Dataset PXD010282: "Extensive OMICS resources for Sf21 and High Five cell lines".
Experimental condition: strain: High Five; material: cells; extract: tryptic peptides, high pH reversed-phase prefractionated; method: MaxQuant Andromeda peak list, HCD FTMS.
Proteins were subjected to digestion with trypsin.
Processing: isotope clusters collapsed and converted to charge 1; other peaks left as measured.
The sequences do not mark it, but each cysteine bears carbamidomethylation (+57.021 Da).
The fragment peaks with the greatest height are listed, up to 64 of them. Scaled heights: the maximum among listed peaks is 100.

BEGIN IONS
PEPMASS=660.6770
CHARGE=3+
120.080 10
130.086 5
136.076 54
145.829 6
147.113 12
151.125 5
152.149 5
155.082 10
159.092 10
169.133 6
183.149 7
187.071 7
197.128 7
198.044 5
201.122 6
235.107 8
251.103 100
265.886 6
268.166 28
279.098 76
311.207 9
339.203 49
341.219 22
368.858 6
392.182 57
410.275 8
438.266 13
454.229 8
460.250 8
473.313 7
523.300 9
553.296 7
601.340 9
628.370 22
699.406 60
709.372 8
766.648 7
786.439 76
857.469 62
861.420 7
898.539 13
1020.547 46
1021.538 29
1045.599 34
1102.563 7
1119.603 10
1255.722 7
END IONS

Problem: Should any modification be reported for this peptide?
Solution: The answer is no.

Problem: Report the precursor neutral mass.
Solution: 1979.009 Da. Working: subtract the proton mass 1.00728 from the m/z, then multiply by 3.

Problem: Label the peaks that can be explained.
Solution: 147.113 is y1, 473.313 is y4, 699.406 is y6, 786.439 is y7, 857.469 is y8, 1020.547 is y9, 1119.603 is y10, 279.098 is b2, 392.182 is b3, 861.420 is b8, 130.086 is y1-17, 251.103 is a2, 155.082 is internal PG, 235.107 is internal YA, 268.166 is internal PGL, 339.203 is internal PGLA, 341.219 is internal GLAV, 454.229 is internal PENL, 553.296 is internal PENLV, 601.340 is internal PGLAVY, 136.076 is immonium Y

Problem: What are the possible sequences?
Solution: DYLMPGLAVYASPENLVK, probability 99%

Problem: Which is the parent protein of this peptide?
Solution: Large ribosomal subunit protein bL9m (LOC113504868, A0A7E5WQY6, Trichoplusia ni), residues 96 to 113.